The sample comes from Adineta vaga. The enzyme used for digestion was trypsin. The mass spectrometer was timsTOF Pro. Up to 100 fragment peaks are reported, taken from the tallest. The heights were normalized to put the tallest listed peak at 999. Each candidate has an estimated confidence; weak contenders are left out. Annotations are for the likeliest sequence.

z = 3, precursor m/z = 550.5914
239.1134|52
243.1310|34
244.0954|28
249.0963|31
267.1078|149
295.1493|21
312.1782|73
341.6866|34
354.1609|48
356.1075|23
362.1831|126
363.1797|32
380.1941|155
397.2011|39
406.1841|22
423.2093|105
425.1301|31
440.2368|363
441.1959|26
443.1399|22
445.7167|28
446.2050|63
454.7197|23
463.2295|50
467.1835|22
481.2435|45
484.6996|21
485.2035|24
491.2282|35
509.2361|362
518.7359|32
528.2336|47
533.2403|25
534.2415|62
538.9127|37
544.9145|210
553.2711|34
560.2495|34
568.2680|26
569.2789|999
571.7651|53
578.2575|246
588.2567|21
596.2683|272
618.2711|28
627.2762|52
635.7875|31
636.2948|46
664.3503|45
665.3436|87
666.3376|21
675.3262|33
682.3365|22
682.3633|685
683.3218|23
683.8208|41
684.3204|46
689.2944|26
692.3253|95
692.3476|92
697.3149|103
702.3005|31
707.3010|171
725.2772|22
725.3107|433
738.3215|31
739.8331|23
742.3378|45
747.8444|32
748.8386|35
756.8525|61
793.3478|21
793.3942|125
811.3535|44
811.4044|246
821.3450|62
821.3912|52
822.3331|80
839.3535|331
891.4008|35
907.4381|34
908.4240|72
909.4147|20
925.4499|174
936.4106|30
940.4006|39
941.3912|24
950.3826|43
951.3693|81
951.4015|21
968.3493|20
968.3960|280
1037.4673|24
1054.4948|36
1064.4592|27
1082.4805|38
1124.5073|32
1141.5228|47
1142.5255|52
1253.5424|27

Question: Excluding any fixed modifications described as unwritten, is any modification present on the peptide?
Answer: No modification to report.

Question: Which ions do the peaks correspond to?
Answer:
312.18 y2
440.24 y3
569.28 y4
682.36 y5
341.69 y5++
811.40 y6
925.45 y7
463.23 y7++
1054.49 y8
1141.52 y9
635.79 y10++
692.33 y11++
756.85 y12++
267.11 b2
380.19 b3
509.24 b4
596.27 b5
725.31 b6
839.35 b7
968.40 b8
484.70 b8++
738.32 b12++
295.15 y2-NH3
423.21 y3-NH3
664.35 y5-H2O
665.34 y5-NH3
793.39 y6-H2O
397.20 y6-H2O++
907.44 y7-H2O
908.42 y7-NH3
454.72 y7-NH3++
1037.47 y8-NH3
1124.51 y9-NH3
1253.54 y10-NH3
627.28 y10-NH3++
683.32 y11-H2O++
683.82 y11-NH3++
747.84 y12-H2O++
249.10 b2-H2O
362.18 b3-H2O
491.23 b4-H2O
578.26 b5-H2O
707.30 b6-H2O
821.35 b7-H2O
822.33 b7-NH3
950.38 b8-H2O
951.37 b8-NH3
1064.46 b9-NH3
239.11 a2
481.24 a4
697.31 a6
811.35 a7
940.40 a8
544.91 precursor-NH3+++
244.10 internal EN
485.20 b8++ iso1
636.29 y10++ iso1
684.32 y11-NH3++ iso1
1142.53 y9 iso1

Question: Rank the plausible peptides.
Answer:
#1 HELESENELEQHR, probability 99%

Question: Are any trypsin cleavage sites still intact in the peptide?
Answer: Missed cleavages: none.